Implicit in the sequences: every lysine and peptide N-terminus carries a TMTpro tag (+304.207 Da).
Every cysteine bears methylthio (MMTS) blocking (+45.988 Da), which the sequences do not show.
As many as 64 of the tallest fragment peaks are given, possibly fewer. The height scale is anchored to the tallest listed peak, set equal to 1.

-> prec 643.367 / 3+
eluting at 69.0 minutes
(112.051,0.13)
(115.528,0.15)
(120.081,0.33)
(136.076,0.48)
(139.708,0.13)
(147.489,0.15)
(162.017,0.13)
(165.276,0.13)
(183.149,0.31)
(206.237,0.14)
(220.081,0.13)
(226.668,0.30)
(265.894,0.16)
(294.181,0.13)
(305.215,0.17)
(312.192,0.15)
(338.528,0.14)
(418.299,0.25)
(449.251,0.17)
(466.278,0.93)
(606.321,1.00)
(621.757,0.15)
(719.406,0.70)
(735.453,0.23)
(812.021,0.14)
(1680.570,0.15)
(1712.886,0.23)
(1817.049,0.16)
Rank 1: WDIPITYGVLPPPR (90%)
Modified residues: only the fixed ones
Share of listed intensity explained: 54%
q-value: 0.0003
Protein: Host cell factor 1 (HCFC1, P51610)
Location: 187-200
Measured neutral mass: 1927.079 Da
Labelled peaks: Y immonium (136.076), int. PIT-H2O (294.181), whole tag (305.215), int. PIT (312.192), y4-NH3 (449.251), y4 (466.278), b2 (606.321), b3 (719.406), y7 (735.453)

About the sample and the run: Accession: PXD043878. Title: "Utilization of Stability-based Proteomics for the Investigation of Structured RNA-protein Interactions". Sample from Homo sapiens. Experimental condition: strain: LNCaP; material: nuclear lysate. Protease: trypsin. Setup: Orbitrap Exploris 480, HCD.